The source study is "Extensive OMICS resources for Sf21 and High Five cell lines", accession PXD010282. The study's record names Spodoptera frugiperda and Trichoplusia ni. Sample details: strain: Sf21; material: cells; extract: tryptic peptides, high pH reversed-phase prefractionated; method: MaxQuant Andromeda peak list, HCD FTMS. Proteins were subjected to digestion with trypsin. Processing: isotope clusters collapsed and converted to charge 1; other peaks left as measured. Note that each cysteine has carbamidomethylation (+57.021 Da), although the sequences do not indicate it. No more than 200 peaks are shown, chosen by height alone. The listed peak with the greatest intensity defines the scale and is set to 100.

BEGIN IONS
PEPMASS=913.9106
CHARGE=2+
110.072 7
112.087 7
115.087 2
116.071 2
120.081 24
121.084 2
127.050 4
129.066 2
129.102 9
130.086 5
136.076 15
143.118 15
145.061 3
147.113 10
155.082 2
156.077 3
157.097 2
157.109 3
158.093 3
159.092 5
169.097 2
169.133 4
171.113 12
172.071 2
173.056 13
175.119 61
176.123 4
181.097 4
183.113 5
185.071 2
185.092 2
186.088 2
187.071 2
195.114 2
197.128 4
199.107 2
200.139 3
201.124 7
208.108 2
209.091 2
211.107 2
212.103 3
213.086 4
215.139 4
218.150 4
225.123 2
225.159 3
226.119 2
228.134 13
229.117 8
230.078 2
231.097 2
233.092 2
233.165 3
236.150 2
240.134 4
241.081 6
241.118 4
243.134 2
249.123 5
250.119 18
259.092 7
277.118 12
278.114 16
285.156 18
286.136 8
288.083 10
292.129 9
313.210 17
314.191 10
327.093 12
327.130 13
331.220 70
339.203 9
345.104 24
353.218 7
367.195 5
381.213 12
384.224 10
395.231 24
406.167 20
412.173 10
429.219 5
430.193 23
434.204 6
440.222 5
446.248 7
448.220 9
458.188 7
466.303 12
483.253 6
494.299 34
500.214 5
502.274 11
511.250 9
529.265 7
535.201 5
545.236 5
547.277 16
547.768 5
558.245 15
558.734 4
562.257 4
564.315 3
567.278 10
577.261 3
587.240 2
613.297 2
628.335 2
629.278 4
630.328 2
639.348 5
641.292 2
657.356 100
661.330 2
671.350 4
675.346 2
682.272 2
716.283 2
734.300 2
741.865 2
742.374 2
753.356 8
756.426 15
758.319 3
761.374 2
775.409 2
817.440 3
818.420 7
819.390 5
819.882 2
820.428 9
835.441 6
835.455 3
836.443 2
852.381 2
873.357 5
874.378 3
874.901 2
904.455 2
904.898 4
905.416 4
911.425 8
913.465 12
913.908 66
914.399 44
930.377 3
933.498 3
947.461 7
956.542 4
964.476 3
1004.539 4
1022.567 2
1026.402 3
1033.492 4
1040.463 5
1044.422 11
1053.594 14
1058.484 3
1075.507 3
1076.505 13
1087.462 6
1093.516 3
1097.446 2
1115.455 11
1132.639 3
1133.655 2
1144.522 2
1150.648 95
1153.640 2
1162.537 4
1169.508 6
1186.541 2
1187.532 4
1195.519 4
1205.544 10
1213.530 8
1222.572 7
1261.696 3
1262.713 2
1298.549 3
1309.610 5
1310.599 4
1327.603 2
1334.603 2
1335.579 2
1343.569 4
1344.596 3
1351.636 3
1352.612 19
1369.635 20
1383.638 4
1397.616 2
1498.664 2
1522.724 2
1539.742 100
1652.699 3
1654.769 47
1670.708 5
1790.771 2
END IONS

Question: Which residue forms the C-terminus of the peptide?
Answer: Arginine, R.

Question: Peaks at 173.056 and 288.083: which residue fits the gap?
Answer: A difference of 115.027 is observed; it matches aspartate (D), residue mass 115.027.

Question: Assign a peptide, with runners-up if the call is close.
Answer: GDDGIFEEEFIEDRR [0.99]

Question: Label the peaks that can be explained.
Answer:
- y12, 1539.74
- y2, 331.22
- precursor 2+, 913.91
- y1, 175.12
- y13, 1654.77
- imm(F), 120.08
- b4, 345.10
- a5, 430.19
- y10, 1369.64
- y10-NH3, 1352.61
- y2-H2O, 313.21
- b2, 173.06
- y8-NH3, 1076.51
- b4-H2O, 327.09
- y9-NH3, 1205.54
- b3, 288.08
- y2-NH3, 314.19
- y7-NH3, 947.46
- b5, 458.19
- y9, 1222.57
- y3, 446.25
- imm(R-NH3), 112.09
- y6-NH3, 818.42
- y6, 835.44
- FEEE internal, 535.20
- y3-NH3, 429.22
- y5-NH3, 671.35
- y1 M+1, 176.12
- y1-NH3, 158.09
- y7, 964.48
- y1-H2O, 157.11
- y8-H2O, 1075.51
- b14, 1652.70
- a2, 145.06
- y6-H2O, 817.44
- y10-H2O, 1351.64
- y11 2+, 741.87
- y12-NH3, 1522.72
- b7, 734.30
- y12-H2O 2+, 761.37
- b7-H2O, 716.28
- y6 M+1, 836.44
- imm(F) M+1, 121.08

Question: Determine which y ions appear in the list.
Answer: y1, y2, y3, y6, y7, y9, y10, y11, y12 and y13.

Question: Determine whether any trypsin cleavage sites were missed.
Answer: 1, C-terminal to R14.

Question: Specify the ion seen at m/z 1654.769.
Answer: For m/z 1654.769, the assignment is y13: the last 13 residues (DGIFEEEFIEDRR), charge 1+.

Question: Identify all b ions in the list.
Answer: b2, b3, b4, b5, b7 and b14.